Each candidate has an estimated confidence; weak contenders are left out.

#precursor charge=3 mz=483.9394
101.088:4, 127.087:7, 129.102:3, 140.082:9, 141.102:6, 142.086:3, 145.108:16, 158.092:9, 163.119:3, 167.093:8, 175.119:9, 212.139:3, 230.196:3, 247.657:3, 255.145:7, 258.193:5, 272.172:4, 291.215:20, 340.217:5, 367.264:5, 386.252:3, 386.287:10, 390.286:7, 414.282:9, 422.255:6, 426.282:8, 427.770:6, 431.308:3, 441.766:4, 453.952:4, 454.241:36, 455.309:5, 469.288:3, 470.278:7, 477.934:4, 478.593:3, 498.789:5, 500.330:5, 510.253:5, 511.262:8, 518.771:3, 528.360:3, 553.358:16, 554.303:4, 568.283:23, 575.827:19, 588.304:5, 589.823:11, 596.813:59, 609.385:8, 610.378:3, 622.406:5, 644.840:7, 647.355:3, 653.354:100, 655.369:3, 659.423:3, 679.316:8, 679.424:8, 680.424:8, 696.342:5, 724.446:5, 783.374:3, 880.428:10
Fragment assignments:
cleaved tag	145.108
y1-NH3	158.092
y1	175.119
a1	230.196
y2-NH3	255.145
b1	258.193
y2	272.172
a3	386.287
b3	414.282
b7²⁺	441.766
y4	454.241
b8²⁺	470.278
prec-H2O³⁺	477.934
b9²⁺	498.789
y10-NH3²⁺	510.253
y5	511.262
y10²⁺	518.771
b4-NH3	553.358
b10²⁺	554.303
y6	568.283
y12-NH3²⁺	588.304
b11²⁺	589.823
y12²⁺	596.813
y7-NH3	679.316
y7	696.342
y8	783.374
y9	880.428
Putative IDs:
  [iTRAQ4plex]-LGVRPSQGGE[Dehydrated]APR, 90%
Elemental formula: C59[13C]3H104N21[15N]O18
Matched intensity: 48%
Protein match: Fibronectin (FN1, P02751)
Taxon: Homo sapiens
Observed mass: 1448.796 Da
Stretches of unproven order: G2-V3

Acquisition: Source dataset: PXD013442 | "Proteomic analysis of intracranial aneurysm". The sample was sourced from Homo sapiens. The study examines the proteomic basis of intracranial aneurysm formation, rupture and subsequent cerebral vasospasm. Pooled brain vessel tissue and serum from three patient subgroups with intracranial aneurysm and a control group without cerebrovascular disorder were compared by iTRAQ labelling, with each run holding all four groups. Proteolytic enzyme: trypsin. Tandem mass spectra were obtained on LTQ Orbitrap by means of HCD fragmentation.